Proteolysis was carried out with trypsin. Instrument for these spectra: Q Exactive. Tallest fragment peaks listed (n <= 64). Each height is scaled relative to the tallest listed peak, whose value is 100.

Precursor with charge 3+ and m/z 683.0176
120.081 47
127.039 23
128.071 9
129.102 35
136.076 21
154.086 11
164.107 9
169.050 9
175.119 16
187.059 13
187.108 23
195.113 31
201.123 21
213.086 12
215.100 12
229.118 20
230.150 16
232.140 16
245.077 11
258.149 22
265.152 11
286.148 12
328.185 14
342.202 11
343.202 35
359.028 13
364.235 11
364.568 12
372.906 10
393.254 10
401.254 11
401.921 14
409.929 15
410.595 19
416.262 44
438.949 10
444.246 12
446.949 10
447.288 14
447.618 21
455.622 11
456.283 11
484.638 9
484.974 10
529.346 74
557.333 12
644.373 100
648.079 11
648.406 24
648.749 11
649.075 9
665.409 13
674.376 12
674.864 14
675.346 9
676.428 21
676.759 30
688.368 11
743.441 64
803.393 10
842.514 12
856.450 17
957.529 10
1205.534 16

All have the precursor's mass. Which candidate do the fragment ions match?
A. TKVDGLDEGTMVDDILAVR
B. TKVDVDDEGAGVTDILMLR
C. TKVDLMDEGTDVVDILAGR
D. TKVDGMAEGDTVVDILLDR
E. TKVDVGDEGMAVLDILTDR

C, that is, TKVDLMDEGTDVVDILAGR. Matched b and y ions by option: 3 for A, 3 for B, 14 for C, 3 for D and 3 for E.

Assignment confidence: secure, 99%
Assignments:
- 644.373: y6
- 529.346: y5
- 743.441: y7
- 416.262: y4
- 175.119: y1
- 1205.534: b11
- 230.150: b2
- 232.140: y2
- 328.185: int VDL
- 557.333: b5
- 842.514: y8
- 286.148: y3-NH3
- 444.246: b4
- 456.283: int KVDL
- 342.202: int DIL
- 688.368: b6
- 957.529: y9
- 803.393: b7